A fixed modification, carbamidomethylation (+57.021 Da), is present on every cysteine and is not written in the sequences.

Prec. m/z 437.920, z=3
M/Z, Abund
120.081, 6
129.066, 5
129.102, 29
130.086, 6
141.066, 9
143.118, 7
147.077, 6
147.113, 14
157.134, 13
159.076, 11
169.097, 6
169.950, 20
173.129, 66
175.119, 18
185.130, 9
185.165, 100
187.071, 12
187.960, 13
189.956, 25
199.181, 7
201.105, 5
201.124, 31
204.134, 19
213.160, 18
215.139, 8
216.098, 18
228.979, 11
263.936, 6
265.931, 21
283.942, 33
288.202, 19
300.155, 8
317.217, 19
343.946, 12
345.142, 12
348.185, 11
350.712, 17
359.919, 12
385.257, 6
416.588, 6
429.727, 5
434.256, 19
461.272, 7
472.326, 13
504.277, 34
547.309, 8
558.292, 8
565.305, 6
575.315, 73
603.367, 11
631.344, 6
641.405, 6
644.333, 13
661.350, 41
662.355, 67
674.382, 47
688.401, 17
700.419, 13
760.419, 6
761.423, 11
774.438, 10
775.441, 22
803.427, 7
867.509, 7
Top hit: M[+15.9949]ALLPEGAKPIR, 90%
Chemical formula: C58H102N16O16S; Share of listed intensity explained: 7%; Residues whose order the peaks leave open: M1-L4, P5-E6, G7-K9
Fragment annotation: 288.202: y2 | 434.256: y8 2+ | 175.119: y1 | 867.509: y8 | 385.257: y3 | 641.405: y6 | 416.588: precursor-CH4SO 3+

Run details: Cleavage enzyme: trypsin. Spectra from Orbitrap Exploris 480, fragmentation method HCD.